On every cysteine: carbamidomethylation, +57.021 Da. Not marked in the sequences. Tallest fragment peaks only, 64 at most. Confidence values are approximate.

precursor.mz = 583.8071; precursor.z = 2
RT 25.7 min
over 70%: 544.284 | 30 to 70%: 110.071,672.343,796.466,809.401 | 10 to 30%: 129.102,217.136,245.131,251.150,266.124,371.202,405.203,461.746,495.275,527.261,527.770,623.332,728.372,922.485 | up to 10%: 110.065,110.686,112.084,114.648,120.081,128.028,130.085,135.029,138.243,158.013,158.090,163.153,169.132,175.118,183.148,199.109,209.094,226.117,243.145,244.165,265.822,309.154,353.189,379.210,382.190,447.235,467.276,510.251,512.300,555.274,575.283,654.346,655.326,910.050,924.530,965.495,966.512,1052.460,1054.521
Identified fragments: 175.118 = y1, 447.235 = y5, 544.284 = y6, 672.343 = y7, 809.401 = y8, 405.203 = y8++, 922.485 = y9, 461.746 = y9++, 527.261 = y10++, 245.131 = b2, 495.275 = b4, 623.332 = b5, 158.090 = y1-NH3, 217.136 = a2, 467.276 = a4, 226.117 = int QP, 251.150 = int IH, 266.124 = int HQ, 379.210 = int IHQ, 382.190 = int MIH, 510.251 = int MIHQ, 110.071 = H immonium
Sequences that fit:
  IMIHQPSGGAR: 0.99
Mods: none
Chemical formula: C49H83N17O14S
Bond coverage: 7 of 10
Source protein: ATP-dependent Clp protease proteolytic subunit, mitochondrial (CLPP, Q16740)
Protein positions: 175-185

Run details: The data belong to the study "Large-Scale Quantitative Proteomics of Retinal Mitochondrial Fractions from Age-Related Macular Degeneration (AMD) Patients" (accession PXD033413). Sampled organism(s): Homo sapiens. Recorded for this sample: material: retinal pigment epithelium, organelle-enriched fraction; clinical group: no AMD (Minnesota Grading System stage 1). Cleavage enzyme: trypsin. The spectra were recorded on Orbitrap Fusion Lumos.